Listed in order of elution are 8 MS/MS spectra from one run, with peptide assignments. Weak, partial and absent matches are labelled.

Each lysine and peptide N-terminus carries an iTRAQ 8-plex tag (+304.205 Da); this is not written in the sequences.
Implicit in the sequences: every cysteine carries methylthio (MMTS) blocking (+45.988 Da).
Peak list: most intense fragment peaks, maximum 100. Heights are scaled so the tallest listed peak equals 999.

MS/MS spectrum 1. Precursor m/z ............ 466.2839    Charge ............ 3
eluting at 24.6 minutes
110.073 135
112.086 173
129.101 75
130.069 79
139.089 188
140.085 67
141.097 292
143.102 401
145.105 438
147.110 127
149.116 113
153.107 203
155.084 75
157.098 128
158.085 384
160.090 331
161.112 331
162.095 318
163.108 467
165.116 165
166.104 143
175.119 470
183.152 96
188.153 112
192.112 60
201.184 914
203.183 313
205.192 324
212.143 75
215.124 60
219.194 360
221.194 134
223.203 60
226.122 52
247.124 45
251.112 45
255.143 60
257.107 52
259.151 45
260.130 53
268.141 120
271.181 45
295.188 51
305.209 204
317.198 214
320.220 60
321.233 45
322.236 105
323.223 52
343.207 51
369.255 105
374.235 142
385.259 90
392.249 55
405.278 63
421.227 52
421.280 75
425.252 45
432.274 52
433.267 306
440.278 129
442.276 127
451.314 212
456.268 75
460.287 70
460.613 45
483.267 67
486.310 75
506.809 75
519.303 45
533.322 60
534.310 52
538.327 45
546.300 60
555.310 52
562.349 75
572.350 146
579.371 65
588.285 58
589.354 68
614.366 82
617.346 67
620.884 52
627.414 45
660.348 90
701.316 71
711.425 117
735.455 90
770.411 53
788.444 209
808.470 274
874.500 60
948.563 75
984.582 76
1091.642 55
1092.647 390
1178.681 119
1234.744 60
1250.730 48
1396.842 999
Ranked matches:
- QRPPQTPLR [0.90]
Interpreted peaks: 175.119 -> y1 | 385.259 -> y3 | 486.310 -> y4 | 614.366 -> y5 | 711.425 -> y6 | 808.470 -> y7 | 433.267 -> b1 | 295.188 -> b2++ | 392.249 -> b4++ | 456.268 -> b5++ | 271.181 -> y2-NH3 | 572.350 -> b2-NH3 | 1091.642 -> b7-H2O | 405.278 -> a1 | 460.287 -> precursor-H2O+++ | 460.613 -> precursor-NH3+++ | 1396.842 -> precursor

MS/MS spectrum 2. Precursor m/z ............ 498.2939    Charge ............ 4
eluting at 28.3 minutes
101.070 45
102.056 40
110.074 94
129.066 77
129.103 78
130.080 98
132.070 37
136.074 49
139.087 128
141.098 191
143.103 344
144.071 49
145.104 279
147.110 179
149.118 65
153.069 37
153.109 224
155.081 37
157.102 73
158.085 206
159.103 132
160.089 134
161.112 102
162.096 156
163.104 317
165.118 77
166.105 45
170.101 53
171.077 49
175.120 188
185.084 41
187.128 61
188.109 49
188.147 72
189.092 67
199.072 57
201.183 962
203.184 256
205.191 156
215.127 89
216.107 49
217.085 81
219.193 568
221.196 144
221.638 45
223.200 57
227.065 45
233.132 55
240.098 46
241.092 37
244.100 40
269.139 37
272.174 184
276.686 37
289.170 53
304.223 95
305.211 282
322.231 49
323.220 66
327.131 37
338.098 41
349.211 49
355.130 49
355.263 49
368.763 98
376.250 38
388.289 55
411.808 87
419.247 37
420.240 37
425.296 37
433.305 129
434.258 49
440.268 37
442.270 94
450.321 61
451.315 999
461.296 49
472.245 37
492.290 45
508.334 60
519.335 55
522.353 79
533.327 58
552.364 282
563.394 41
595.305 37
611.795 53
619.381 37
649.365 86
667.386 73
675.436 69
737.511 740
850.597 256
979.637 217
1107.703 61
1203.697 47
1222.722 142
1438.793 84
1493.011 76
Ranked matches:
- KIEQDTDTK [0.99]
Interpreted peaks: 451.315 -> y1 | 552.364 -> y2 | 276.686 -> y2++ | 667.386 -> y3 | 737.511 -> b1 | 850.597 -> b2 | 979.637 -> b3 | 1107.703 -> b4 | 1222.722 -> b5 | 1438.793 -> b7 | 433.305 -> y1-H2O | 101.070 -> imm. Q | 102.056 -> imm. E | 305.211 -> whole tag

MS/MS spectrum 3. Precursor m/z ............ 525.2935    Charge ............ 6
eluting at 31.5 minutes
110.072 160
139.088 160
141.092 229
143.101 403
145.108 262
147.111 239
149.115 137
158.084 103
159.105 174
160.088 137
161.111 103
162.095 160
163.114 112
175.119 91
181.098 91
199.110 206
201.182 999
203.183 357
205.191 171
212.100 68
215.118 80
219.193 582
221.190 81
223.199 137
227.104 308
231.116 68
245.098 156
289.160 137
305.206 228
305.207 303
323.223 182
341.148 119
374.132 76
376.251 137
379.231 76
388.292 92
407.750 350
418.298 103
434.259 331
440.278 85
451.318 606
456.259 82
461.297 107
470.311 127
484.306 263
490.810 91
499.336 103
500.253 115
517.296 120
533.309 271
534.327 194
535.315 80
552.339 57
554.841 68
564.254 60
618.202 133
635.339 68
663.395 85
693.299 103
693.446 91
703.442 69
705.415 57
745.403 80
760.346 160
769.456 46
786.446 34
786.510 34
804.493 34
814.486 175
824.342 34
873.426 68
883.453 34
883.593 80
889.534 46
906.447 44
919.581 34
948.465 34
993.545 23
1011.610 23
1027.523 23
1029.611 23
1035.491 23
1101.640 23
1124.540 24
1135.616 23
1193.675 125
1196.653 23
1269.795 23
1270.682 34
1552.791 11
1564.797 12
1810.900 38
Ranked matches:
- ETKPEPM(+15.99)EEDLPENKK [0.90]
Interpreted peaks: 451.318 -> y1 | 499.336 -> y3++ | 434.259 -> b1 | 484.306 -> b3++ | 1810.900 -> b10 | 517.296 -> b2-H2O

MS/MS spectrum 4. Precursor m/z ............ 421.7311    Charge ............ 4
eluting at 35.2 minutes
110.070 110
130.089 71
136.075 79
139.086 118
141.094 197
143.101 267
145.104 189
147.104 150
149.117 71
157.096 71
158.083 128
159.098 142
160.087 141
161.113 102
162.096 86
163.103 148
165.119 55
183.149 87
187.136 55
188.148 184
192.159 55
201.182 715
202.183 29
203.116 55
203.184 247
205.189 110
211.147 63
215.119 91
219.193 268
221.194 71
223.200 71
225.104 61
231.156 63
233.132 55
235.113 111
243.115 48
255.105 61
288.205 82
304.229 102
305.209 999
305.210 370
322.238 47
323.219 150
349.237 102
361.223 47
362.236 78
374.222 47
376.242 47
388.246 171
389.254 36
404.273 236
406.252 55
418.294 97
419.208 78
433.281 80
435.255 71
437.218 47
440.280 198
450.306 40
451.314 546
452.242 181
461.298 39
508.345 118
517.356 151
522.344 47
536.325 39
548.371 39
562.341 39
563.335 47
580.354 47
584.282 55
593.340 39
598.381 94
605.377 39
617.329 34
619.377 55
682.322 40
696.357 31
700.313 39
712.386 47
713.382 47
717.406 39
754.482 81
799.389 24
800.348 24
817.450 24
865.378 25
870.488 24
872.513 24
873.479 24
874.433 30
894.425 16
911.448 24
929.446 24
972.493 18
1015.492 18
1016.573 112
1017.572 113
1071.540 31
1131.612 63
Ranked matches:
- M(+15.99)TDFDRFK [0.90]
Interpreted peaks: 451.314 -> y1 | 598.381 -> y2 | 754.482 -> y3 | 435.255 -> y4++ | 1016.573 -> y5 | 452.242 -> b1 | 305.210 -> whole tag | 1017.572 -> y5 M+1

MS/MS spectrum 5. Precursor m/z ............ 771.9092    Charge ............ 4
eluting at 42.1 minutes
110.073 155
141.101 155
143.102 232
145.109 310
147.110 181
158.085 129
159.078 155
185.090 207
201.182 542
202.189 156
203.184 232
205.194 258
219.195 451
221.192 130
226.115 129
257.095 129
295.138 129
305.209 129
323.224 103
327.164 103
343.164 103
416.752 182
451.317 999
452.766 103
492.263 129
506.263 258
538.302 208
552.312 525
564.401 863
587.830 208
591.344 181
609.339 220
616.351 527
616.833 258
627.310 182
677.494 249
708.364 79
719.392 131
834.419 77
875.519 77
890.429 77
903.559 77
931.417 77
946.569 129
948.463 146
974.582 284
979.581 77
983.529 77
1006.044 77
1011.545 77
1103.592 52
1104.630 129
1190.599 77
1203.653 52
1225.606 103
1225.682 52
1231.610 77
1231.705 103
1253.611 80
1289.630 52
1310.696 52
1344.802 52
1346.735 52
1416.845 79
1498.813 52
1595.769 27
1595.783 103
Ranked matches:
- RAAAASAAEAGIATTGTEDSDDALLK [0.90]
Interpreted peaks: 451.317 -> y1 | 564.401 -> y2 | 677.494 -> y3 | 416.752 -> b6++ | 974.582 -> b8 | 1103.592 -> b9 | 552.312 -> b9++ | 587.830 -> b10++ | 1498.813 -> b14-H2O | 343.164 -> internal AAEA

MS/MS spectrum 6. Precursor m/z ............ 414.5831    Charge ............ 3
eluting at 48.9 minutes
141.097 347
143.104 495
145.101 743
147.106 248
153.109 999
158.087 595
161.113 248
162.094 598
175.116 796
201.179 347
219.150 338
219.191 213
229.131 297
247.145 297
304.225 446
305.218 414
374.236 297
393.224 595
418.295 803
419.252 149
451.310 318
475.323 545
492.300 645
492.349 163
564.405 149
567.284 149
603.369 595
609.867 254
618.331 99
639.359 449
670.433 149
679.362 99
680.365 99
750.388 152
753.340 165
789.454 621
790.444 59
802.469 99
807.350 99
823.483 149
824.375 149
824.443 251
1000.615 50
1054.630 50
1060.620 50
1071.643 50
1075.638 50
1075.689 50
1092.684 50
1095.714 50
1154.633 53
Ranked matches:
- IGQFVFAR [0.99]
Interpreted peaks: 175.116 -> y1 | 393.224 -> y3 | 492.300 -> y4 | 639.359 -> y5 | 824.443 -> y7 | 418.295 -> b1 | 475.323 -> b2 | 603.369 -> b3 | 229.131 -> y2-NH3 | 750.388 -> y6-NH3

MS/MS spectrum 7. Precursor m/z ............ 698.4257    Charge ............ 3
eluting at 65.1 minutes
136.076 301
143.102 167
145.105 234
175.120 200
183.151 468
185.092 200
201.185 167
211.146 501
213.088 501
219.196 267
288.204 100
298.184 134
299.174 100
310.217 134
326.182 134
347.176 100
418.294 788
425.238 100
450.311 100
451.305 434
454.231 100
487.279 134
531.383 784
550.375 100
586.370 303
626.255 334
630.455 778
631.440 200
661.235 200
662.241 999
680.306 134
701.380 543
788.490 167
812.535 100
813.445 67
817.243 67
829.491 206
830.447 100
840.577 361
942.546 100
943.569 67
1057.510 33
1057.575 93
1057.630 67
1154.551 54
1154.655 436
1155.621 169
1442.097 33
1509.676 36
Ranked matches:
- LLVPLVPDLQDVAQLR [0.99]
Interpreted peaks: 175.120 -> y1 | 288.204 -> y2 | 586.370 -> y5 | 942.546 -> y8 | 1057.575 -> y9 | 418.294 -> b1 | 531.383 -> b2 | 630.455 -> b3 | 840.577 -> b5 | 829.491 -> y15-H2O++ | 299.174 -> internal VAQ | 310.217 -> internal LVP | 454.231 -> internal PDLQ

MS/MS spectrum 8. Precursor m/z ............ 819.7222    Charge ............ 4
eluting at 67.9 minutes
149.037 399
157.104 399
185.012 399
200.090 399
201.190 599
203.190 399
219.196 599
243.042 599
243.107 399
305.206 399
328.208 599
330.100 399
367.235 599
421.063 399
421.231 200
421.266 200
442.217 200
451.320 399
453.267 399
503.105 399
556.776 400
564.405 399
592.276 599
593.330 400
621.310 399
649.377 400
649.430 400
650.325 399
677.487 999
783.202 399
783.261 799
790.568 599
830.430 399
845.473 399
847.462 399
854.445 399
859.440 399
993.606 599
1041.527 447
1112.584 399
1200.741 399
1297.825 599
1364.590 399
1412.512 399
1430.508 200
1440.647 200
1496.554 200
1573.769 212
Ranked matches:
- GFGGAMTDAAALNILALSPPAQNLLLK [0.60]
- anything else [0.40]
Interpreted peaks: 451.320 -> y1 | 564.405 -> y2 | 677.487 -> y3 | 790.568 -> y4 | 1200.741 -> y8 | 1297.825 -> y9

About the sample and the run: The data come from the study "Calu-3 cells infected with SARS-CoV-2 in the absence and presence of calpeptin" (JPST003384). The origin of the sample is Homo sapiens. Recorded for this sample: strain: Calu-3; material: cells. The protein sample was treated with trypsin for digestion. Mass spectrometer used: TripleTOF 5600.